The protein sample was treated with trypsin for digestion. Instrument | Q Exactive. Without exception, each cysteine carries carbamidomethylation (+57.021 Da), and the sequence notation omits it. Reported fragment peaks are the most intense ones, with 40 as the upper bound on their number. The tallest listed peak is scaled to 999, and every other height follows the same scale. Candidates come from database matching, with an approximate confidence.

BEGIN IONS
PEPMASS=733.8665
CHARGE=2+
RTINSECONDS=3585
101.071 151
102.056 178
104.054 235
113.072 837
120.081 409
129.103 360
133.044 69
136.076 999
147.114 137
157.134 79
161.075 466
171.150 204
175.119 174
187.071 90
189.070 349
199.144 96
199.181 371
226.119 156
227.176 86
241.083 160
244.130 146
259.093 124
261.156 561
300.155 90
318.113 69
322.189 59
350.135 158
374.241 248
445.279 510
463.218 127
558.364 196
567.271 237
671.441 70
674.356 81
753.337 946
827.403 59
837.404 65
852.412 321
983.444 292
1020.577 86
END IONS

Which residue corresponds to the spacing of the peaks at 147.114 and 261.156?
The gap is 114.042, which matches asparagine (N), residue mass 114.043.

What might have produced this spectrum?
1. GMEESDFIIAINK	confident, 99%

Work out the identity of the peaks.
imm. E (102.056); imm. M (104.054); imm. F (120.081); y_1-H2O+ (129.103); y_1+ (147.114); a_2+ (161.075); b_2+ (189.070); y_2-NH3+ (244.130); y_2+ (261.156); b_3+ (318.113); int. SDF (350.135); y_3+ (374.241); y_4+ (445.279); int. SDFI (463.218); y_5+ (558.364); y_6+ (671.441); y_9+ (1020.577)